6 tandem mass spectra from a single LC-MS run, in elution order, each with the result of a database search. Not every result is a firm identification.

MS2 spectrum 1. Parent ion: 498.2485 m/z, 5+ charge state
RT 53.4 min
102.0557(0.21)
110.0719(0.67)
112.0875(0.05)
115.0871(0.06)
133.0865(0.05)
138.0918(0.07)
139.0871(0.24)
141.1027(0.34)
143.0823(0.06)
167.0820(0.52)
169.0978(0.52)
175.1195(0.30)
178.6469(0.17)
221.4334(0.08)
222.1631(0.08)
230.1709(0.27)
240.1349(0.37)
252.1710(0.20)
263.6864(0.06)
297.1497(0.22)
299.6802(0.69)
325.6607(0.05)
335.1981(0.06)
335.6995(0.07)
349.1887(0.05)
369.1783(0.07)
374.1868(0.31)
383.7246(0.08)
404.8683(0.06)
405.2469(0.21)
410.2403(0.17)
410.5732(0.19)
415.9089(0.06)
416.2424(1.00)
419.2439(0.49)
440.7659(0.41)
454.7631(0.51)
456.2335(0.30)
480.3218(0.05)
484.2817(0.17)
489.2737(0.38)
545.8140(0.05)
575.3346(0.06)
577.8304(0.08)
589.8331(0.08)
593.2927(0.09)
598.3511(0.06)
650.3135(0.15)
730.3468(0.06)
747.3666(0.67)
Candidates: {"(+229.16)-RPDAPAAS(+79.97)LSPPAAEPGHSGHR": "fairly confident, 90%", "(+229.16)-RPDAPAASLS(+79.97)PPAAEPGHSGHR": "doubtful, 5%"}
The site of the modification is ambiguous.
Molecular formula: C100[13C]4H165N33[15N]O35P | Error: +1.7 ppm | From protein: Smad nuclear-interacting protein 1 (Snip1, Q8BIZ6) | Residues the ladder does not order: R1-D3, S8-S10, P11-E15, S19-H21
Fragment matches (top candidate):
102.0557(0.21) "imm. E"
110.0719(0.67) "imm. H"
112.0875(0.05) "imm. R-NH3"
115.0871(0.06) "int(AA-CO)"
133.0865(0.05) "?"
138.0918(0.07) "?"
139.0871(0.24) "?"
141.1027(0.34) "int(AP-CO)"
143.0823(0.06) "int(AA)"
167.0820(0.52) "?"
169.0978(0.52) "int(AP)"
175.1195(0.30) "y1"
178.6469(0.17) "?"
221.4334(0.08) "?"
222.1631(0.08) "?"
230.1709(0.27) "intact tag"
240.1349(0.37) "int(APA)"
252.1710(0.20) "?"
263.6864(0.06) "?"
297.1497(0.22) "y5²⁺"
299.6802(0.69) "b3²⁺"
325.6607(0.05) "y6²⁺"
335.1981(0.06) "b4²⁺"
335.6995(0.07) "?"
349.1887(0.05) "?"
369.1783(0.07) "int(PAAE)"
374.1868(0.31) "y7²⁺"
383.7246(0.08) "b5²⁺"
404.8683(0.06) "y12³⁺"
405.2469(0.21) "?"
410.2403(0.17) "b6-H2O²⁺"
410.5732(0.19) "?"
415.9089(0.06) "?"
416.2424(1.00) "?"
419.2439(0.49) "b6²⁺"
440.7659(0.41) "?"
454.7631(0.51) "b7²⁺"
456.2335(0.30) "y4"
480.3218(0.05) "?"
484.2817(0.17) "?"
489.2737(0.38) "b8-H3PO4²⁺"
545.8140(0.05) "b9-H3PO4²⁺"
575.3346(0.06) "?"
577.8304(0.08) "?"
589.8331(0.08) "?"
593.2927(0.09) "y5"
598.3511(0.06) "b3"
650.3135(0.15) "y6"
730.3468(0.06) "y7-NH3"
747.3666(0.67) "y7"

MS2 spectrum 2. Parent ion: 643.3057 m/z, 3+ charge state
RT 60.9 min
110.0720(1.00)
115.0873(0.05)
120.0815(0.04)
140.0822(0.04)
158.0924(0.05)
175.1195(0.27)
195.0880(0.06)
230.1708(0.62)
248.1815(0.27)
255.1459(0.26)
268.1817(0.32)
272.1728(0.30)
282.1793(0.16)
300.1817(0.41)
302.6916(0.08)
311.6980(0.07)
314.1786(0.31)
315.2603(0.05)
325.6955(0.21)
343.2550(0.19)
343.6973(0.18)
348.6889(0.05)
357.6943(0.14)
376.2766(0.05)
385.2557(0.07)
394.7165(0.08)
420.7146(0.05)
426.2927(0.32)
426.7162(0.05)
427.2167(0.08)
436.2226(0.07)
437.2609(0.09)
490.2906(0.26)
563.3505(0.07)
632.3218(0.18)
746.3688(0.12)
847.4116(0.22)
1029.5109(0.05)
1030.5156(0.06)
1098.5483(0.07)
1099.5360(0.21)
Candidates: {"(+229.16)-LM(+15.99)HSSS(+79.97)LTNSC(+57.02)IPR": "tentative, 55%", "(+229.16)-LM(+15.99)HS(+79.97)SSLTNSC(+57.02)IPR": "doubtful, 25%", "(+229.16)-LM(+15.99)HSS(+79.97)SLTNSC(+57.02)IPR": "doubtful, 15%"}
The site of the modification is ambiguous.
From protein: 3',5'-cyclic-AMP phosphodiesterase 4D (Pde4d, Q01063)
Fragment matches (top candidate):
110.0720(1.00) "imm. H"
115.0873(0.05) "?"
120.0815(0.04) "?"
140.0822(0.04) "?"
158.0924(0.05) "y1-NH3"
175.1195(0.27) "y1"
195.0880(0.06) "?"
230.1708(0.62) "intact tag"
248.1815(0.27) "?"
255.1459(0.26) "y2-NH3"
268.1817(0.32) "?"
272.1728(0.30) "y2"
282.1793(0.16) "?"
300.1817(0.41) "?"
302.6916(0.08) "?"
311.6980(0.07) "?"
314.1786(0.31) "b3²⁺"
315.2603(0.05) "a1"
325.6955(0.21) "?"
343.2550(0.19) "b1"
343.6973(0.18) "?"
348.6889(0.05) "b4-H2O²⁺"
357.6943(0.14) "b4²⁺"
376.2766(0.05) "?"
385.2557(0.07) "y3"
394.7165(0.08) "?"
420.7146(0.05) "?"
426.2927(0.32) "b2-CH4SO"
426.7162(0.05) "?"
427.2167(0.08) "?"
436.2226(0.07) "?"
437.2609(0.09) "?"
490.2906(0.26) "b2"
563.3505(0.07) "b3-CH4SO"
632.3218(0.18) "y5"
746.3688(0.12) "y6"
847.4116(0.22) "y7"
1029.5109(0.05) "y9-H3PO4"
1030.5156(0.06) "y9-H3PO4+i"
1098.5483(0.07) "?"
1099.5360(0.21) "?"

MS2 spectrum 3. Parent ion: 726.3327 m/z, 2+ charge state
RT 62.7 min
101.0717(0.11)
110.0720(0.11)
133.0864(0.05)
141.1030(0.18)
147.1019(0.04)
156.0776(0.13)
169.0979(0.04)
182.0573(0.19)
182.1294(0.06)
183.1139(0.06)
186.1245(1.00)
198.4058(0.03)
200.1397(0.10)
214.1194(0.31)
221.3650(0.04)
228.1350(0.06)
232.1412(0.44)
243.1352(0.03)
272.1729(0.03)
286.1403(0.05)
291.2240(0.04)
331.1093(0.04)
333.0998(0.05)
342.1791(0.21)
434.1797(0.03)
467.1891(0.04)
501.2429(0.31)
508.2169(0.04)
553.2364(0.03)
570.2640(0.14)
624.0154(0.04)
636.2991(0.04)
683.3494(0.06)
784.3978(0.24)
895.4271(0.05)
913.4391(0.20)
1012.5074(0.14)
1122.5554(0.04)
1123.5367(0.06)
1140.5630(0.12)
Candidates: {"(+42.01)-GVEIETIS(+79.97)PGDGR": "leaning, 80%", "(+42.01)-GVEIET(+79.97)ISPGDGR": "doubtful, 5%"}
The site of the modification is ambiguous.
From protein: Peptidyl-prolyl cis-trans isomerase FKBP1B (Fkbp1b, Q9Z2I2)
Fragment matches (top candidate):
101.0717(0.11) "?"
110.0720(0.11) "?"
133.0864(0.05) "?"
141.1030(0.18) "?"
147.1019(0.04) "?"
156.0776(0.13) "?"
169.0979(0.04) "?"
182.0573(0.19) "?"
182.1294(0.06) "?"
183.1139(0.06) "?"
186.1245(1.00) "?"
198.4058(0.03) "?"
200.1397(0.10) "?"
214.1194(0.31) "?"
221.3650(0.04) "?"
228.1350(0.06) "?"
232.1412(0.44) "y2"
243.1352(0.03) "?"
272.1729(0.03) "?"
286.1403(0.05) "?"
291.2240(0.04) "?"
331.1093(0.04) "?"
333.0998(0.05) "?"
342.1791(0.21) "y7-H3PO4²⁺"
434.1797(0.03) "?"
467.1891(0.04) "?"
501.2429(0.31) "y5"
508.2169(0.04) "?"
553.2364(0.03) "?"
570.2640(0.14) "y6-H3PO4"
624.0154(0.04) "?"
636.2991(0.04) "?"
683.3494(0.06) "y7-H3PO4"
784.3978(0.24) "b7"
895.4271(0.05) "?"
913.4391(0.20) "y9-H3PO4"
1012.5074(0.14) "?"
1122.5554(0.04) "?"
1123.5367(0.06) "?"
1140.5630(0.12) "?"

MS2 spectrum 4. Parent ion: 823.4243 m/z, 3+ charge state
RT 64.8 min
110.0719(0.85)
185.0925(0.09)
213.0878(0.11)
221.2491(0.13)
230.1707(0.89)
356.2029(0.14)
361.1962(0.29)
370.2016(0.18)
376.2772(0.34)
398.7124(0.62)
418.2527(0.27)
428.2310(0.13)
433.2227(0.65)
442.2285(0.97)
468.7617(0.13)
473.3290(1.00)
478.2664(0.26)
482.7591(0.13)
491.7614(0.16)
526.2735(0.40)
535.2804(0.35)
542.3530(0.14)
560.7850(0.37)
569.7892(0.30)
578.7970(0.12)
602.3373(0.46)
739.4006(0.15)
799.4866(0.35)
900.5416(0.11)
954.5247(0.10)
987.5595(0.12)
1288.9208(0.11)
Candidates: {"(+229.16)-STPSHGSVSSLNSTGSLS(+79.97)PK(+229.16)": "confident, 98%"}
Molecular formula: C95[13C]8H173N26[15N]2O39P | Error: +6.0 ppm | From protein: Epidermal growth factor receptor substrate 15-like 1 (Eps15l1, Q60902) | Residues the ladder does not order: S1-T2, P3-S4, L11-S18
Fragment matches:
110.0719(0.85) "imm. H"
185.0925(0.09) "int(PS)"
213.0878(0.11) "?"
221.2491(0.13) "?"
230.1707(0.89) "intact tag"
356.2029(0.14) "?"
361.1962(0.29) "b5-H2O²⁺"
370.2016(0.18) "b5²⁺"
376.2772(0.34) "y1"
398.7124(0.62) "b6²⁺"
418.2527(0.27) "b2"
428.2310(0.13) "?"
433.2227(0.65) "b7-H2O²⁺"
442.2285(0.97) "b7²⁺"
468.7617(0.13) "?"
473.3290(1.00) "y2"
478.2664(0.26) "?"
482.7591(0.13) "b8-H2O²⁺"
491.7614(0.16) "b8²⁺"
526.2735(0.40) "b9-H2O²⁺"
535.2804(0.35) "b9²⁺"
542.3530(0.14) "y3-H3PO4"
560.7850(0.37) "?"
569.7892(0.30) "b10-H2O²⁺"
578.7970(0.12) "b10²⁺"
602.3373(0.46) "b4"
739.4006(0.15) "b5"
799.4866(0.35) "y6-H3PO4"
900.5416(0.11) "y7-H3PO4"
954.5247(0.10) "?"
987.5595(0.12) "?"
1288.9208(0.11) "?"

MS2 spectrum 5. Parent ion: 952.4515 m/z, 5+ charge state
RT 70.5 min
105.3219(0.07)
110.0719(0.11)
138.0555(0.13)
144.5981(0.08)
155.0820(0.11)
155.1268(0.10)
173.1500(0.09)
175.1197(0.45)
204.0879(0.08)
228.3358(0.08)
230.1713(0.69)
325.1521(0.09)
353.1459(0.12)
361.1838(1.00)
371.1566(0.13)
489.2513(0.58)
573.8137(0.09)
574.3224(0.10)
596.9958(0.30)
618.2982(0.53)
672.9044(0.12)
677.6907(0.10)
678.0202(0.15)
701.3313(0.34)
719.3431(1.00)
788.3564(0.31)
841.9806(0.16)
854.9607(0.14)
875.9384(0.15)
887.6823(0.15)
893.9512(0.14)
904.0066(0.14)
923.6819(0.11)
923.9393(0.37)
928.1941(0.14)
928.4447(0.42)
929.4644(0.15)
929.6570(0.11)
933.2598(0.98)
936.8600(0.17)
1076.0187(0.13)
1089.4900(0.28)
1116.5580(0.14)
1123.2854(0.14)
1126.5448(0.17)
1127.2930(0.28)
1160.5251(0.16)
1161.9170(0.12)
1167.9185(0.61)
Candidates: {"(+229.16)-SGDETPGSEAPGDK(+229.16)AVEEQGDDQDS(+79.97)EK(+229.16)SK(+229.16)PAGSDGER": "tentative, 50%", "(+229.16)-SGDETPGSEAPGDK(+229.16)AVEEQGDDQDSEK(+229.16)S(+79.97)K(+229.16)PAGSDGER": "tentative, 40%"}
The site of the modification is ambiguous.
From protein: Heterogeneous nuclear ribonucleoprotein U-like protein 2 (Hnrnpul2, Q00PI9)
Fragment matches (top candidate):
105.3219(0.07) "?"
110.0719(0.11) "?"
138.0555(0.13) "?"
144.5981(0.08) "?"
155.0820(0.11) "int(PG)"
155.1268(0.10) "?"
173.1500(0.09) "?"
175.1197(0.45) "y1"
204.0879(0.08) "?"
228.3358(0.08) "?"
230.1713(0.69) "intact tag"
325.1521(0.09) "?"
353.1459(0.12) "?"
361.1838(1.00) "y3"
371.1566(0.13) "int(PGSE)"
489.2513(0.58) "b3"
573.8137(0.09) "?"
574.3224(0.10) "?"
596.9958(0.30) "?"
618.2982(0.53) "b4"
672.9044(0.12) "?"
677.6907(0.10) "?"
678.0202(0.15) "?"
701.3313(0.34) "b5-H2O"
719.3431(1.00) "b5"
788.3564(0.31) "y8"
841.9806(0.16) "?"
854.9607(0.14) "?"
875.9384(0.15) "?"
887.6823(0.15) "?"
893.9512(0.14) "b14²⁺"
904.0066(0.14) "?"
923.6819(0.11) "?"
923.9393(0.37) "?"
928.1941(0.14) "?"
928.4447(0.42) "?"
929.4644(0.15) "b15²⁺"
929.6570(0.11) "?"
933.2598(0.98) "?"
936.8600(0.17) "?"
1076.0187(0.13) "?"
1089.4900(0.28) "b9"
1116.5580(0.14) "?"
1123.2854(0.14) "?"
1126.5448(0.17) "?"
1127.2930(0.28) "?"
1160.5251(0.16) "b10"
1161.9170(0.12) "?"
1167.9185(0.61) "?"

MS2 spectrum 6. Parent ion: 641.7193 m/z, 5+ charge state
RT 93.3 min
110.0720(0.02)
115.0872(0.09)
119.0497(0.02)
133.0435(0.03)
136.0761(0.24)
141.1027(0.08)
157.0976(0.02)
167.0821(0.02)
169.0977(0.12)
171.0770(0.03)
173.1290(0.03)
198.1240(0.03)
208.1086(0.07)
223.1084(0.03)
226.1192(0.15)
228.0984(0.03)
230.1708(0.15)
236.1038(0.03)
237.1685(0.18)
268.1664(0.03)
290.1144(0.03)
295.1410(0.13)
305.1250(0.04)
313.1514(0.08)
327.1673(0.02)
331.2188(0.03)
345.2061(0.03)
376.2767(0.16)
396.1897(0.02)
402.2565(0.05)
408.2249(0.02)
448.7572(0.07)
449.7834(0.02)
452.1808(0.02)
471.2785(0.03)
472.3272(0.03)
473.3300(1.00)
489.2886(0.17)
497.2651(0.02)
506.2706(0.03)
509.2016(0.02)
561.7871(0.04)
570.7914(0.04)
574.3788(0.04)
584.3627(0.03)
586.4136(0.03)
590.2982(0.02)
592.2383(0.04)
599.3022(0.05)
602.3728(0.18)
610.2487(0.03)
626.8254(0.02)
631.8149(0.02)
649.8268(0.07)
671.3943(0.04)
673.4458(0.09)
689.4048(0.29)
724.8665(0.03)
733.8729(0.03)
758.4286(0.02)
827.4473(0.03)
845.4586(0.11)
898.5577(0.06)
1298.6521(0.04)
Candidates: {"(+229.16)-TASISSS(+79.97)PSEGTPAVGSYGC(+57.02)TPQSLPK(+229.16)": "tentative, 45%", "(+229.16)-TASISS(+79.97)SPSEGTPAVGSYGC(+57.02)TPQSLPK(+229.16)": "doubtful, 15%", "(+229.16)-TASISSSPSEGT(+79.97)PAVGSYGC(+57.02)TPQSLPK(+229.16)": "doubtful, 10%", "(+229.16)-TASISSSPSEGTPAVGSYGC(+57.02)T(+79.97)PQSLPK(+229.16)": "doubtful, 10%"}
The site of the modification is ambiguous.
Fragment matches (top candidate):
110.0720(0.02) "?"
115.0872(0.09) "?"
119.0497(0.02) "?"
133.0435(0.03) "imm. C(cam)"
136.0761(0.24) "imm. Y"
141.1027(0.08) "int(PA-CO)"
157.0976(0.02) "int(VG)"
167.0821(0.02) "?"
169.0977(0.12) "int(PA)"
171.0770(0.03) "?"
173.1290(0.03) "?"
198.1240(0.03) "int(PQ-CO)"
208.1086(0.07) "?"
223.1084(0.03) "?"
226.1192(0.15) "int(PQ)"
228.0984(0.03) "?"
230.1708(0.15) "intact tag"
236.1038(0.03) "?"
237.1685(0.18) "y2²⁺"
268.1664(0.03) "int(PAV)"
290.1144(0.03) "?"
295.1410(0.13) "int(PQS-H2O)"
305.1250(0.04) "?"
313.1514(0.08) "int(PQS)"
327.1673(0.02) "int(TPQ)"
331.2188(0.03) "b1"
345.2061(0.03) "?"
376.2767(0.16) "y1"
396.1897(0.02) "?"
402.2565(0.05) "b2"
408.2249(0.02) "?"
448.7572(0.07) "?"
449.7834(0.02) "y6²⁺"
452.1808(0.02) "?"
471.2785(0.03) "b3-H2O"
472.3272(0.03) "?"
473.3300(1.00) "y2"
489.2886(0.17) "b3"
497.2651(0.02) "?"
506.2706(0.03) "?"
509.2016(0.02) "?"
561.7871(0.04) "?"
570.7914(0.04) "?"
574.3788(0.04) "a4"
584.3627(0.03) "b4-H2O"
586.4136(0.03) "y3"
590.2982(0.02) "?"
592.2383(0.04) "?"
599.3022(0.05) "?"
602.3728(0.18) "b4"
610.2487(0.03) "?"
626.8254(0.02) "?"
631.8149(0.02) "?"
649.8268(0.07) "?"
671.3943(0.04) "b5-H2O"
673.4458(0.09) "y4"
689.4048(0.29) "b5"
724.8665(0.03) "?"
733.8729(0.03) "?"
758.4286(0.02) "b6-H2O"
827.4473(0.03) "?"
845.4586(0.11) "b7-H3PO4"
898.5577(0.06) "y6"
1298.6521(0.04) "?"

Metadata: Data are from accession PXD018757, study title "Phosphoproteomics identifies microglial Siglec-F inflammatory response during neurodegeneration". Organism: Mus musculus. The sample: method: TMT labelled, phosphopeptide enrichment, LC-MS/MS. Digestion of the proteins employed trypsin. Fragmentation type: HCD.